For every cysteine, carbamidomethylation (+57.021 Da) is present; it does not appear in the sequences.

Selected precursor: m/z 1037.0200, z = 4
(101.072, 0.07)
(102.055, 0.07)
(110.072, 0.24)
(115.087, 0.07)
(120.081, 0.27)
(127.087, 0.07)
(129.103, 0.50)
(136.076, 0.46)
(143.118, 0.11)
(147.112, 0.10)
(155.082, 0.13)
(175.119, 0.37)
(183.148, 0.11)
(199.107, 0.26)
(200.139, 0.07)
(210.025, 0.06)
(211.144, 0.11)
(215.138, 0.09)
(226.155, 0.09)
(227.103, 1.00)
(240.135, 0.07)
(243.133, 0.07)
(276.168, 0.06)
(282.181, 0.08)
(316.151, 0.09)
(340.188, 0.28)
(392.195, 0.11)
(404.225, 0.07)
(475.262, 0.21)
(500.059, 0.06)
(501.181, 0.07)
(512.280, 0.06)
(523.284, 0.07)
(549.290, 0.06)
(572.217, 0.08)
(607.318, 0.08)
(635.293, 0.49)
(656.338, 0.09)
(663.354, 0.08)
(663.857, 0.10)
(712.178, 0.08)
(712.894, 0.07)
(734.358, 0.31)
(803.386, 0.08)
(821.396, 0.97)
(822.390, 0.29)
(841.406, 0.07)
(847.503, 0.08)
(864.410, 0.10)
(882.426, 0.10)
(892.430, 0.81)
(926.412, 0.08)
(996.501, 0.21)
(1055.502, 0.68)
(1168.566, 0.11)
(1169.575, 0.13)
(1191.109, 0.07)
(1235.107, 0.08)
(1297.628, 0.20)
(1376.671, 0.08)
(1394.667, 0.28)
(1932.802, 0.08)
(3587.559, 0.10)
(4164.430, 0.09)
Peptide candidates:
* IPGPGTPVKYSEVVLDSEPKSQASGPEPELYASVCAQTR at M+1 (fairly confident)
* IPGPGTPVKYSEVVLDSEPKSQ(+0.98)ASGPEPELYASVCAQTR (doubtful)
Either deamidation, or the instrument picked a heavier isotope.
Modified residues: only the fixed ones; Molecular formula: C181H287N47O62S; Calculated monoisotopic mass: 4143.0470 Da; Organism: Homo sapiens; Measured neutral mass: 4144.051 Da (M+1 peak); Residues the ladder does not order: I1-P2, G3-T6, P7-K9, Y10-V13, L15-E27
Peak assignments under the best match: 175.119 -> y1, 276.168 -> y2, 404.225 -> y3, 475.262 -> y4, 635.293 -> y5, 734.358 -> y6, 821.396 -> y7, 892.430 -> y8, 1055.502 -> y9, 1168.566 -> y10, 1297.628 -> y11, 1394.667 -> y12, 211.144 -> b2, 523.284 -> b6, 847.503 -> b9, 663.354 -> b13²⁺, 712.894 -> b14²⁺, 803.386 -> y7-H2O, 1376.671 -> y12-H2O, 183.148 -> a2, 127.087 -> internal-PG-CO, 155.082 -> internal-PG, 199.107 -> internal-TP, 215.138 -> internal-EL-CO, 226.155 -> internal-PK, 227.103 -> internal-EP, 243.133 -> internal-EL, 316.151 -> internal-SEV, 340.188 -> internal-PEL, 512.280 -> internal-PKSQA, 101.072 -> imm. Q, 102.055 -> imm. E, 136.076 -> imm. Y, 663.857 -> b13²⁺ 13C, 1169.575 -> y10 13C

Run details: The analysed material came from Homo sapiens. Recorded for this sample: material: peripheral blood mononuclear cells; treatment: inflammatory stimulation plus dexamethasone; extract: cytoplasmic proteins. Digestion was done with trypsin. Fragmentation type: HCD.